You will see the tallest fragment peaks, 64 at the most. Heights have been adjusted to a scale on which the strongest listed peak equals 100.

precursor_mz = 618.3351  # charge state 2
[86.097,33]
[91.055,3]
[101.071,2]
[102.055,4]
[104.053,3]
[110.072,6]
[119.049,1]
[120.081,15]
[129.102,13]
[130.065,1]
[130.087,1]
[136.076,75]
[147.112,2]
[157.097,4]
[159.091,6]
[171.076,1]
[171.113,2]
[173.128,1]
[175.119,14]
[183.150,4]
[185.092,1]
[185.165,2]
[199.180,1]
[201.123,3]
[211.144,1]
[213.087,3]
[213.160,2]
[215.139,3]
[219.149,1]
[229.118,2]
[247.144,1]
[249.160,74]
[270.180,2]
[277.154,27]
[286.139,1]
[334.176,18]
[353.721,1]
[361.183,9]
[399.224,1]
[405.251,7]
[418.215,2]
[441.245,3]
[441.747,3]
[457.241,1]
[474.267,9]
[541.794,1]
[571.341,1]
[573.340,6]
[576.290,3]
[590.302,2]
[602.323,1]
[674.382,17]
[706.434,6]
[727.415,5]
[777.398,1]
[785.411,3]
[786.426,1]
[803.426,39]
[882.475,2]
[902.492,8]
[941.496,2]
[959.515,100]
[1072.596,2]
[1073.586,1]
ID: YLGVETVLGER
Assignment confidence: 99%
Molecular formula: C55H90N14O18
Precursor error: -0.1 ppm
Matched intensity: 83%
Cleavages seen: 9 of 10
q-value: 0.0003
Protein match: Ferroptosis suppressor protein 1 (NEMVEDRAFT_v1g164994, A7S0N6)
Organism: Nematostella vectensis
Peak labels: 175.12 = y1+ | 361.18 = y3+ | 474.27 = y4+ | 573.34 = y5+ | 674.38 = y6+ | 803.43 = y7+ | 902.49 = y8+ | 959.52 = y9+ | 1072.60 = y10+ | 277.15 = b2+ | 334.18 = b3+ | 457.24 = y4-NH3+ | 785.41 = y7-H2O+ | 941.50 = y9-H2O+ | 249.16 = a2+ | 129.10 = int(GV-CO) | 157.10 = int(GV) | 171.11 = int(LG) | 173.13 = int(TV-CO) | 185.17 = int(VL-CO) | 201.12 = int(TV) | 213.16 = int(VL) | 229.12 = int(VE) | 270.18 = int(LGV) | 286.14 = int(GVE) | 399.22 = int(LGVE) | 86.10 = immonium L/I | 102.06 = immonium E | 136.08 = immonium Y

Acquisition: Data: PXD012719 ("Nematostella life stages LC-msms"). The specimen is from Nematostella vectensis. Digestion: trypsin. Acquisition was done on Q Exactive. Fragment m/z values are singly charged equivalents where a charge could be assigned, and as recorded otherwise.